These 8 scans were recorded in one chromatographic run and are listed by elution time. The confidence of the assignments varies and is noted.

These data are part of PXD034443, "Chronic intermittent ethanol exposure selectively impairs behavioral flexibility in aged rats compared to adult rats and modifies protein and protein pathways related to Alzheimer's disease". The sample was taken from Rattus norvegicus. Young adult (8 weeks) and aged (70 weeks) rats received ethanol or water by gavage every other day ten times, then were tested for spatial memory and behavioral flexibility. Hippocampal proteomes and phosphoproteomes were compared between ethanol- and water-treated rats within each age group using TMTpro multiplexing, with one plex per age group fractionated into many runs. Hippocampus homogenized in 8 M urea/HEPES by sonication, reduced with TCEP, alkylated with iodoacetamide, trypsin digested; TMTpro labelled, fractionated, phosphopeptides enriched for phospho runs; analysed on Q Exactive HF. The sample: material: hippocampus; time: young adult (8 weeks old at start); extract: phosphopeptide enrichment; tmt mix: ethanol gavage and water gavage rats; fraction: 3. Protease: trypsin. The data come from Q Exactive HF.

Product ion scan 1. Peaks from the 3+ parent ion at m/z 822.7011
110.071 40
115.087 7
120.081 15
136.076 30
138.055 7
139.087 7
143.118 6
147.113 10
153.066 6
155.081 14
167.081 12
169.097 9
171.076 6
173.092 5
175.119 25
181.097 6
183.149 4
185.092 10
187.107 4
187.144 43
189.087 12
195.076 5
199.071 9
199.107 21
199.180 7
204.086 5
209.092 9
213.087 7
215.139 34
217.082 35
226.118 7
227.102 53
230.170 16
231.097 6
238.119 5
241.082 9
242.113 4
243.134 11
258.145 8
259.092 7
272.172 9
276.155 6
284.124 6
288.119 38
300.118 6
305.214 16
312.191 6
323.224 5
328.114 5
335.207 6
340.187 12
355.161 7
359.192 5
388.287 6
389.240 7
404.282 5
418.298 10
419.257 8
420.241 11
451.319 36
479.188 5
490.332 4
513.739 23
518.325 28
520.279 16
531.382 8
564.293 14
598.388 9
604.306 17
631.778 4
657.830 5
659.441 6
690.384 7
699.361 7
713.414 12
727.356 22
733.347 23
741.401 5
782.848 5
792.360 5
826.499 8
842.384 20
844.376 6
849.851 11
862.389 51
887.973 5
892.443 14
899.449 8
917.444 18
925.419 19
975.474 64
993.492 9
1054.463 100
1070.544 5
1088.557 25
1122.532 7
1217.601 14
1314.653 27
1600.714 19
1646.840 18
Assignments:
175.119  y1
604.306  y5
733.347  y6
862.389  y7
975.474  y8
1088.557  y9
1217.601  y10
1314.653  y11
657.830  y11++
420.241  b1
844.376  y7-H2O
1070.544  y9-H2O
925.419  b6-H3PO4
1054.463  b7-H3PO4
340.187  int(PEI)
136.076  imm(Y)
305.214  tag ion
ID: [TMTpro]-N[Deamidated]S[Phospho]GYDTEPEIIEETNVDR 0.90
Residues whose order the peaks leave open: S2-E7, T14-D17

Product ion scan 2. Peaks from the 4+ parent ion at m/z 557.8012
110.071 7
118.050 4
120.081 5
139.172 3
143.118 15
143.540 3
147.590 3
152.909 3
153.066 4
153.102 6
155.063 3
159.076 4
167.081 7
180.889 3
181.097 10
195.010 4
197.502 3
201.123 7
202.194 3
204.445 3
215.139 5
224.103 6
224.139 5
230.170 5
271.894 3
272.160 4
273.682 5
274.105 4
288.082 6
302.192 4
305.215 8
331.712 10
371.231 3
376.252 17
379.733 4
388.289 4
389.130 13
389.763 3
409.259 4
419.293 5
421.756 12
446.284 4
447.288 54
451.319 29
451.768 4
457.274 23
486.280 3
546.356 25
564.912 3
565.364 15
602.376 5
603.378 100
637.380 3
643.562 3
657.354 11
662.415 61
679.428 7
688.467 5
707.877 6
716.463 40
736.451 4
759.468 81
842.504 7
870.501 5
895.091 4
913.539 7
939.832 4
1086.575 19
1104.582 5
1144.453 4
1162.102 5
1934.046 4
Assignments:
451.319  y1
565.364  y2
662.415  y3
331.712  y3++
759.468  y4
376.252  b1
447.288  b2
546.356  b3
603.378  b4
716.463  b5
1104.582  b9
842.504  y5-H3PO4
421.756  y5-H3PO4++
913.539  y6-H3PO4
457.274  y6-H3PO4++
657.354  y10-H3PO4++
707.877  y11-H3PO4++
1086.575  b9-H2O
419.293  a2
688.467  a5
159.076  int(TG)
215.139  int(LT)
272.160  int(GLT)
274.105  int(TGN[Deamidated])
288.082  int(GN[Deamidated]D)
371.231  int(VGLT)
389.130  int(TGN[Deamidated]D)
305.215  tag ion
ID: [TMTpro]-AAVGLTGN[Deamidated]DIAT[Phospho]PPNK[TMTpro] 0.90
Species: Rattus norvegicus | Residues whose order the peaks leave open: T6-D9, I10-T12

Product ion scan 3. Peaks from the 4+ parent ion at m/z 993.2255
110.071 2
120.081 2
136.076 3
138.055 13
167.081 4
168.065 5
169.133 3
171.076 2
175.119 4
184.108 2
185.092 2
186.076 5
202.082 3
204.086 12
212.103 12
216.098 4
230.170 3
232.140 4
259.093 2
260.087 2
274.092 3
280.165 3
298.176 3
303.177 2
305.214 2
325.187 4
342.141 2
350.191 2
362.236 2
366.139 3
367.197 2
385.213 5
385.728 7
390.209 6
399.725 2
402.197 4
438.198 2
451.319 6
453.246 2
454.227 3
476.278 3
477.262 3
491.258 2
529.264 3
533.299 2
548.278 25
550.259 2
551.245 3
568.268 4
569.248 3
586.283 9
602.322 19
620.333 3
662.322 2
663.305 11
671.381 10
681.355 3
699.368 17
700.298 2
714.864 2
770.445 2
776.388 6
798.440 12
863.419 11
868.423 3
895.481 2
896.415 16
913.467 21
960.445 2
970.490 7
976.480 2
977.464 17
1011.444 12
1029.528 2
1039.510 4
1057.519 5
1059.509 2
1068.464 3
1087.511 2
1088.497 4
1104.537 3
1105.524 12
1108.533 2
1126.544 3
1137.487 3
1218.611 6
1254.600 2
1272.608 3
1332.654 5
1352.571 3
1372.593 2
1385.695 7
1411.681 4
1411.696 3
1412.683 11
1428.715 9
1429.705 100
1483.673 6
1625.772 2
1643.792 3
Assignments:
175.119  y1
232.140  y2
303.177  y3
390.209  y4
491.258  y5
548.278  y6
662.322  y7
976.480  y10
1104.537  y11
1428.715  y14
714.864  y14++
362.236  b1
476.278  b2
533.299  b3
700.298  b4
896.415  b6
1011.444  b7
1068.464  b8
1483.673  b12
1087.511  y11-NH3
1411.696  y14-NH3
602.322  b4-H3PO4
699.368  b5-H3PO4
798.440  b6-H3PO4
913.467  b7-H3PO4
970.490  b8-H3PO4
1057.519  b9-H3PO4
1137.487  b9-H2O
1272.608  b11-H3PO4
1352.571  b11-H2O
1385.695  b12-H3PO4
1643.792  b15-H3PO4
868.423  a6
216.098  int(SAG)
260.087  int(N[Deamidated]GS)
280.165  int(PSL-H2O)
298.176  int(PSL)
325.187  int(NIP)
402.197  int(LSSN)
453.246  int(PNLQ)
586.283  int(PSLSSN)
305.214  tag ion
ID: [TMTpro]-GNGS[Phospho]PVN[Deamidated]GSSQLGNSTPSLSSNIPNLQNSLNGTSAGR at M+1 0.90
Residues whose order the peaks leave open: P5-V6, S9-L12, G13-I23, P24-L26, N28-L30

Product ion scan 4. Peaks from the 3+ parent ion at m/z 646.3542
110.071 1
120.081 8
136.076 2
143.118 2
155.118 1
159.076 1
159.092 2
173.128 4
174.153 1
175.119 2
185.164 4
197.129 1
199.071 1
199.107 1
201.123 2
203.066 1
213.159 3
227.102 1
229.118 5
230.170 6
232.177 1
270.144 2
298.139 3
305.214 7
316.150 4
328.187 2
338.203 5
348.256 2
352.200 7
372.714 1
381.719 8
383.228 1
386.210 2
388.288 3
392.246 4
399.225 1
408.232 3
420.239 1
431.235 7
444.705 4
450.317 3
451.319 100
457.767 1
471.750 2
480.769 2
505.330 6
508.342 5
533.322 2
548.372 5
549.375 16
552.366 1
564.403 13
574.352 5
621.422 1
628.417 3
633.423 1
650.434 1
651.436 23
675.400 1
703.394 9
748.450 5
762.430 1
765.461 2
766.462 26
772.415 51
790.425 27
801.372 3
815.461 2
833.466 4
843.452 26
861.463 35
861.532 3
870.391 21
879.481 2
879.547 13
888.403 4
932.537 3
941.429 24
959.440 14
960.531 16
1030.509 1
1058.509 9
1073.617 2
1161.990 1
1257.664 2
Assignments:
451.319  y1
564.403  y2
651.436  y3
766.462  y4
879.547  y5
392.246  b1
505.330  b2
801.372  b4
888.403  b5
959.440  b6
1058.509  b7
633.423  y3-H2O
748.450  y4-H2O
861.532  y5-H2O
574.352  b3-H3PO4
703.394  b4-H3PO4
790.425  b5-H3PO4
870.391  b5-H2O
861.463  b6-H3PO4
941.429  b6-H2O
960.531  b7-H3PO4
1073.617  b8-H3PO4
1030.509  a7
159.076  int(SA)
173.128  int(SI-CO)
185.164  int(VL-CO)
201.123  int(SI)
203.066  int(DS)
213.159  int(VL)
229.118  int(LD)
298.139  int(LDS-H2O)
316.150  int(LDS)
328.187  int(VLD)
399.225  int(AVLD)
305.214  tag ion
ID: [TMTpro]-SLS[Phospho]ESAVLDSIK[TMTpro] 0.99
Species: Rattus norvegicus | Residues whose order the peaks leave open: S3-E4

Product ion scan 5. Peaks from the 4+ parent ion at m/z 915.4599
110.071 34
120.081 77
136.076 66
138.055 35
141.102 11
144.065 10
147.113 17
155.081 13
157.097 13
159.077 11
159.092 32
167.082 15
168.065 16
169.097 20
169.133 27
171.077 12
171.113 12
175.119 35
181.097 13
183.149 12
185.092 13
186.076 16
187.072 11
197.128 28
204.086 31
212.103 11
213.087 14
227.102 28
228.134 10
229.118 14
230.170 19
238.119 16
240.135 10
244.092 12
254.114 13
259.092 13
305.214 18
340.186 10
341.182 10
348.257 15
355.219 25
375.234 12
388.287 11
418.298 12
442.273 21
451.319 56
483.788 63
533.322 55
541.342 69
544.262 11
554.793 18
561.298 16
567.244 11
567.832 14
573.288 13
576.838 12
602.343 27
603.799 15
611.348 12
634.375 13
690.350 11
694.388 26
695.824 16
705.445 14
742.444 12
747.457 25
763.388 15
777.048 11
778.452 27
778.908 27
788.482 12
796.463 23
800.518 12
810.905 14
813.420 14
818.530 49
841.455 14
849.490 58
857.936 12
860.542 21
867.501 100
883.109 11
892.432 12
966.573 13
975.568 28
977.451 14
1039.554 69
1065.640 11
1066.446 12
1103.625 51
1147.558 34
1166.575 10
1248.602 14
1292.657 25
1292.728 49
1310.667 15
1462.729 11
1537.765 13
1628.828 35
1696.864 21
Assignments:
175.119  y1
375.234  y3
694.388  y6
841.455  y7
1039.554  y9
695.824  y12++
442.273  b1
541.342  b2
355.219  b4++
796.463  b5
867.501  b6
966.573  b7
483.788  b7++
1065.640  b8
533.322  b8++
576.838  b9++
778.908  b13++
857.936  b15++
554.793  y10-H2O++
1292.657  y12-H3PO4
690.350  y13-H3PO4++
1537.765  y15-H3PO4
1248.602  y25-H3PO4++
778.452  b5-H2O
849.490  b6-H2O
567.832  b9-H2O++
611.348  b10-H2O++
1292.728  b11-H2O
813.420  b14-H2O++
1696.864  b15-H2O
141.102  int(PA-CO)
157.097  int(SP-CO)
159.077  int(AS)
167.082  int(SP-H2O)
169.097  int(PA)
169.133  int(VP-CO)
171.113  int(AV)
185.092  int(SP)
197.128  int(VP)
110.071  imm(H)
120.081  imm(F)
305.214  tag ion
ID: [TMTpro]-HVPASAVVSSAMN[Deamidated]SAPVLGTSPS[Phospho]SPTFTFALSR 0.85
Species: Rattus norvegicus | Residues whose order the peaks leave open: P3-A4, S10-N13, S14-A15, P16-S21, P22-S24, P25-T26, T28-A30, L31-S32

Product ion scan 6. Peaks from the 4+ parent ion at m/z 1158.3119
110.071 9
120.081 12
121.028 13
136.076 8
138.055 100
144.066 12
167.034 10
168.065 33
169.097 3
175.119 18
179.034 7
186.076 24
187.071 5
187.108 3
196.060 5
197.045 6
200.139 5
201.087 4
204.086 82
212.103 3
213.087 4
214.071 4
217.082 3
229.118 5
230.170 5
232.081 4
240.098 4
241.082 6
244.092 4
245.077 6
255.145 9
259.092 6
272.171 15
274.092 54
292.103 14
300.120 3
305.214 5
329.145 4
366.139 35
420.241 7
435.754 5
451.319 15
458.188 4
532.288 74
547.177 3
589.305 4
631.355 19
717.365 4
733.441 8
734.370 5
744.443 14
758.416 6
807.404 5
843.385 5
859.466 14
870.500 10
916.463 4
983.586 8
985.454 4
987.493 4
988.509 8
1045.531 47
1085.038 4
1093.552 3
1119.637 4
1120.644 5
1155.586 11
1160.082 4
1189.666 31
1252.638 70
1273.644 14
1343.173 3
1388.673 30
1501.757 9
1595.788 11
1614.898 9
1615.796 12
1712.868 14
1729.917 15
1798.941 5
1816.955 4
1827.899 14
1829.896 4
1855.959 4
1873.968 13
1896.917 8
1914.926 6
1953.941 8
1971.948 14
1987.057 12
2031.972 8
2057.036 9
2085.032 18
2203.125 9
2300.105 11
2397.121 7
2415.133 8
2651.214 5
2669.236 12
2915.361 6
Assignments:
175.119  y1
272.171  y2
532.288  y4
631.355  y5
744.443  y6
859.466  y7
988.509  y8
1045.531  y9
1273.644  y11
1388.673  y12
1501.757  y13
1615.796  y14
1829.896  y16
420.241  b1
733.441  b4
870.500  b5
435.754  b5++
983.586  b6
1120.644  b7
807.404  b11++
1712.868  b12
1827.899  b13
1914.926  b14
1971.948  b15
2085.032  b16
1093.552  b17++
2415.133  b19
2915.361  b25
255.145  y2-NH3
1189.666  b8-H3PO4
734.370  b10-H2O++
1595.788  b11-H2O
758.416  b11-H3PO4++
1614.898  b12-H3PO4
1729.917  b13-H3PO4
1816.955  b14-H3PO4
1896.917  b14-H2O
1873.968  b15-H3PO4
1953.941  b15-H2O
1987.057  b16-H3PO4
1085.038  b17-NH3++
2203.125  b18-H3PO4
2397.121  b19-H2O
2669.236  b23-H2O
2057.036  a16
187.071  int(GE)
217.082  int(TD)
229.118  int(LD)
245.077  int(ED)
329.145  int(DVN)
458.188  int(NIDD)
110.071  imm(H)
136.076  imm(Y)
305.214  tag ion
ID: [TMTpro]-DSILHLHS[Phospho]PTQVDSGITDNGGGTLDVNIDDIGEDIVPYPR at M+1 0.55; [TMTpro]-DSILHLHS[Phospho]PTQVDSGITDN[Deamidated]GGGTLDVNIDDIGEDIVPYPR 0.40
Either deamidation, or the instrument picked a heavier isotope.
Species: Rattus norvegicus

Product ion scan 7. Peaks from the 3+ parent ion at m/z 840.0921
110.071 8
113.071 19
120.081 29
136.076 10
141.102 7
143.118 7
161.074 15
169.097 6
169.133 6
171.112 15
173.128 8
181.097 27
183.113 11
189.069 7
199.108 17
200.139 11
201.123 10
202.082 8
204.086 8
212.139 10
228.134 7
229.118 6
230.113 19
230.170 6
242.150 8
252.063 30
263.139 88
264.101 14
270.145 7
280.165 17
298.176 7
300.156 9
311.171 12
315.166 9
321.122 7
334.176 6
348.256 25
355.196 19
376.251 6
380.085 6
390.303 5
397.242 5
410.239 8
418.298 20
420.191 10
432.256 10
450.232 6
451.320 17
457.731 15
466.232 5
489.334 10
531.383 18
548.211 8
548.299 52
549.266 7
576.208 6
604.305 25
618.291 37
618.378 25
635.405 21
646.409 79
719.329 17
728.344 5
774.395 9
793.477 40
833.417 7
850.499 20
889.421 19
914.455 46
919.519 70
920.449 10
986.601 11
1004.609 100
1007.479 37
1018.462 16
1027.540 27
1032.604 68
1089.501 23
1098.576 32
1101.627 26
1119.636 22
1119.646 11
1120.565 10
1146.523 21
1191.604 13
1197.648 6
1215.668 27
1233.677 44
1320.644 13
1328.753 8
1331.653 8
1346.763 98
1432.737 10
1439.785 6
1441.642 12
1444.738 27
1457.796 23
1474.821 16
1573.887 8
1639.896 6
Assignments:
264.101  y2
321.122  y3
420.191  y4
618.291  y6
418.298  b1
531.383  b2
646.409  b3
793.477  b4
850.499  b5
1331.653  b9
1444.738  b10
728.344  y7-H2O
919.519  b6-H3PO4
1032.604  b7-H3PO4
1119.636  b8-H3PO4
1233.677  b9-H3PO4
1346.763  b10-H3PO4
1474.821  b11-H3PO4
1573.887  b12-H3PO4
390.303  a1
280.165  int(PTV-H2O)
298.176  int(PTV)
315.166  int(LSN)
355.196  int(PTVG)
120.081  imm(F)
ID: [TMTpro]-LLDFGS[Phospho]LSNLQVTQPTVGMN 0.90; [TMTpro]-LLDFGSLS[Phospho]NLQVTQPTVGMN 0.05
Same sequence; the site is what is uncertain.
Residues whose order the peaks leave open: S6-N9, Q11-Q14, P15-T16, M19-N20

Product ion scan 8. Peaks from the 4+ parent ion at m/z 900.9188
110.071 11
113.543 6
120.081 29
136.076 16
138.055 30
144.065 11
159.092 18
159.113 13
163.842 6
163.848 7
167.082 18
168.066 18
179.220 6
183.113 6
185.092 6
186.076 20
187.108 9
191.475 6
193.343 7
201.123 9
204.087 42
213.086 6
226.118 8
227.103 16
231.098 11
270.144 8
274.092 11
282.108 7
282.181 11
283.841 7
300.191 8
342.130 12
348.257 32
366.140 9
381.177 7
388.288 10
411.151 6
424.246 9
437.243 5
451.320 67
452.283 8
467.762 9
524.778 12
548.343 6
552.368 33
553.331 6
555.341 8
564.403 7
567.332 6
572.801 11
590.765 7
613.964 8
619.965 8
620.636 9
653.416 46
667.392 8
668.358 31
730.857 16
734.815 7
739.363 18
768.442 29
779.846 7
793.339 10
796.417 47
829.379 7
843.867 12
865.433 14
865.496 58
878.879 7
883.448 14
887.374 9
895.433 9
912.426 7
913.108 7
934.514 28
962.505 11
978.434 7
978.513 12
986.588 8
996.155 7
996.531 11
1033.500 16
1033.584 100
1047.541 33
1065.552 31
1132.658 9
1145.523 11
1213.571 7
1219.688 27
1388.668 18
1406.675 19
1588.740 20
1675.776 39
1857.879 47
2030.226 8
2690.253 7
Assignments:
451.320  y1
552.368  y2
653.416  y3
768.442  y4
865.496  y5
452.283  b1
553.331  b2
668.358  b3
796.417  b4
883.448  b5
996.531  b6
424.246  y5-H2O++
934.514  y6-H3PO4
467.762  y6-H3PO4++
1033.584  y7-H3PO4
1132.658  y8-H3PO4
1219.688  y9-H3PO4
865.433  b5-H2O
978.513  b6-H2O
1065.552  b7-H3PO4
1145.523  b7-H2O
1406.675  b10-H3PO4
159.113  int(SV-CO)
183.113  int(SL-H2O)
185.092  int(PD-CO)
187.108  int(SV)
201.123  int(SL)
213.086  int(PD)
227.103  int(PE)
282.181  int(LSV-H2O)
300.191  int(LSV)
342.130  int(PED)
366.140  int(VVS[Phospho])
120.081  imm(F)
ID: [TMTpro]-FTDQSLS[Phospho]PEDAES[Phospho]LSVLSVVS[Phospho]PDTTK[TMTpro] 0.65; [TMTpro]-FTDQSLS[Phospho]PEDAESLS[Phospho]VLSVVS[Phospho]PDTTK[TMTpro] 0.35
Same sequence; the site is what is uncertain.